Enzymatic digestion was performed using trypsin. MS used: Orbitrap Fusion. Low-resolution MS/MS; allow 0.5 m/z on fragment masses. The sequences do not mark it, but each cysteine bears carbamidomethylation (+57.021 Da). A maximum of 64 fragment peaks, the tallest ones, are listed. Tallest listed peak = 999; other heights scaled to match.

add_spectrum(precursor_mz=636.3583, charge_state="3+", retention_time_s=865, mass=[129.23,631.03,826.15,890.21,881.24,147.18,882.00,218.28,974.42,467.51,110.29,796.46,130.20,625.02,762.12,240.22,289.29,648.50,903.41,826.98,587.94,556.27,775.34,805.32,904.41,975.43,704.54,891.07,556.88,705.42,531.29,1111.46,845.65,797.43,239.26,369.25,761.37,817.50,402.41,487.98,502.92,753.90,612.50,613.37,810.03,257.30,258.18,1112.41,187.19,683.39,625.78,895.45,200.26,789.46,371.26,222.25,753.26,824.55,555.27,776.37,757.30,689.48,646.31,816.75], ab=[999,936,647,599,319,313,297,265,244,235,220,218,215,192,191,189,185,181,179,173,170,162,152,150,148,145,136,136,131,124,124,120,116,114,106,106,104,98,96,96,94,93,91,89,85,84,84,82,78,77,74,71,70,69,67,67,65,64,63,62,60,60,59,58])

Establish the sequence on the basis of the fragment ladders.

For precursor m/z 636.3583 and charge 3+: neutral mass 1906.053 Da.

Stepping through the y ions from the C-terminus, beginning from water plus a proton (19.018):
y1 147.18: +128.16 = K/Q
y2 218.28: +71.10 = A
y3 289.29: +71.01 = A
y4 402.41: +113.12 = L/I
y5 531.29: +128.88 = E
y6 646.31: +115.02 = D
y7 775.34: +129.03 = E
y8 903.41: +128.07 = K/Q
y9 974.42: +71.01 = A
y10 1111.46: +137.04 = H
MH+ - last y ion: 795.60 = an unassigned stretch

Starting from a proton (1.007), the b series reads from the N-terminus:
b(n) 683.39: +682.38 = an unassigned stretch
b(n) 796.46: +113.07 = L/I

That gives (682.38 Da)LHA(K/Q)EDELAA(K/Q); these steps do not settle the rest. Read L as L or I.

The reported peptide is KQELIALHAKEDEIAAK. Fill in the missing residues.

The gap of 682.38 is KQELIA, calculated 682.401.
Peptide mass: 1906.052 Da (calculated).

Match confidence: confident
Fragment assignments: {"b2^2+": 129.23, "y1": 147.18, "y2": 218.28, "y3": 289.29, "b3-NH3": 369.25, "y10^3+": 371.26, "y4": 402.41, "b8^2+": 467.51, "y9^2+": 487.98, "b9^2+ or b13^3+": 502.92, "y5": 531.29, "y10^2+": 556.27, "y6": 646.31, "y12^2+": 648.50, "b6": 683.39, "b13^2+": 753.90, "y7-H2O": 757.30, "y14^2+": 761.37, "y7": 775.34, "y7 13C": 776.37, "b7": 796.46, "b7 13C": 797.43, "b14^2+": 810.03, "y15^2+": 826.15, "b15^2+": 845.65, "b16^2+": 881.24, "y16^2+": 890.21, "y8": 903.41, "y9": 974.42, "y9 13C": 975.43, "y10": 1111.46, "y10 13C": 1112.41}